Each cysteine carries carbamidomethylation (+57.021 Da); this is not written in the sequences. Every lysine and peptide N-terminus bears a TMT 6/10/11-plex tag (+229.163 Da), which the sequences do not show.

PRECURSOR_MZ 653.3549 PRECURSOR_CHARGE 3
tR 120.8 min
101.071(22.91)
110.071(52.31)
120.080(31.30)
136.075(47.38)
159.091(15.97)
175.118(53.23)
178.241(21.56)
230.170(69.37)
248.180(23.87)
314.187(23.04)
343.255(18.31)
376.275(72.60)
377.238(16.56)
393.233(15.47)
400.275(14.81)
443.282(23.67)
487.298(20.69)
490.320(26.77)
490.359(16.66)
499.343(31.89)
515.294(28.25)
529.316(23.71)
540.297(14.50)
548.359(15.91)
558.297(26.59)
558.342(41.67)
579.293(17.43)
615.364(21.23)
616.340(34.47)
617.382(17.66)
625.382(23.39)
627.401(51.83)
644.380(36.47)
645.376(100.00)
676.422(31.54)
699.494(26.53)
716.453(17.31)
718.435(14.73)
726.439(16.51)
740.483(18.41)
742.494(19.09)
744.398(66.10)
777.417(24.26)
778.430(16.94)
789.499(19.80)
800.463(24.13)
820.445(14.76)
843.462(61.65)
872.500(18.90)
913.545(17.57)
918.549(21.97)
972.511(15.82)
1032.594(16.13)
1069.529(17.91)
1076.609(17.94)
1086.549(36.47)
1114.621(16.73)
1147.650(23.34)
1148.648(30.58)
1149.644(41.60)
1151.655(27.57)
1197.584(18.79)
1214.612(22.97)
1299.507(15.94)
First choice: TLNSVQNEVQEALQR (0.98)
PTMs: only the fixed ones | Share of listed intensity explained: 35% | Cleavages seen: 10 of 14 | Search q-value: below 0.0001 | Species: Felis catus | Precursor neutral mass: 1957.043 Da | Order taken from the database: T1-N3, A12-Q14
Fragment annotation:
101.071 → imm(Q)
175.118 → y1
230.170 → tag ion
487.298 → y4
558.342 → b3
616.340 → y5
617.382 → a4
645.376 → b4
726.439 → b5-H2O
744.398 → y6
843.462 → y7
872.500 → b6
972.511 → y8
1069.529 → y9-NH3
1086.549 → y9
1197.584 → y10-NH3
1214.612 → y10

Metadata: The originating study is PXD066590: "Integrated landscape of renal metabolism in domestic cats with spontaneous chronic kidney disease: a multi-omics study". Species sampled: Felis catus. Sample conditions: material: kidney medulla. The protease used was trypsin. Measured on Orbitrap Fusion Lumos.